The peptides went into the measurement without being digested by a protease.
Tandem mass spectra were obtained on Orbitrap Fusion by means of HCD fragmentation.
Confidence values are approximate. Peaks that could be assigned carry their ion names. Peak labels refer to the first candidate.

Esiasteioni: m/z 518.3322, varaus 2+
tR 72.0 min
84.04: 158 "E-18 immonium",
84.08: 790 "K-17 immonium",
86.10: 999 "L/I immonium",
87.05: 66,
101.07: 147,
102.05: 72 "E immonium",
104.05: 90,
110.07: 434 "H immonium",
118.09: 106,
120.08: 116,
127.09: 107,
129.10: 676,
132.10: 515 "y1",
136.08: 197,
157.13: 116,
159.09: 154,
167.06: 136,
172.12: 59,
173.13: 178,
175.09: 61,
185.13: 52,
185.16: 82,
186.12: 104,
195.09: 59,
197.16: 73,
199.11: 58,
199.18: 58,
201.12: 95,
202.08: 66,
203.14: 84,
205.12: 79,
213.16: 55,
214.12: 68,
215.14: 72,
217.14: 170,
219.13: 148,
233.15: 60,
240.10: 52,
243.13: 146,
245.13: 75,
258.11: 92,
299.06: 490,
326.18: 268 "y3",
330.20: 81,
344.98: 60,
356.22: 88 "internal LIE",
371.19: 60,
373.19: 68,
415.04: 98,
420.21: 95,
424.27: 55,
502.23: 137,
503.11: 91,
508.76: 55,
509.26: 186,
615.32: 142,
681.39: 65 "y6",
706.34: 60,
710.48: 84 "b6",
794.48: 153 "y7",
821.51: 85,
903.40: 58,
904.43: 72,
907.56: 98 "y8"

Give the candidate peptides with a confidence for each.
KLIELIGHI, secure, 99%
Apparently also in the isolation window: MLQEISNSL (2+), giving y2 at 219.13 | b2 at 245.13 | b3 at 373.19 | y4 at 420.21 | b4 at 502.23 | b5 at 615.32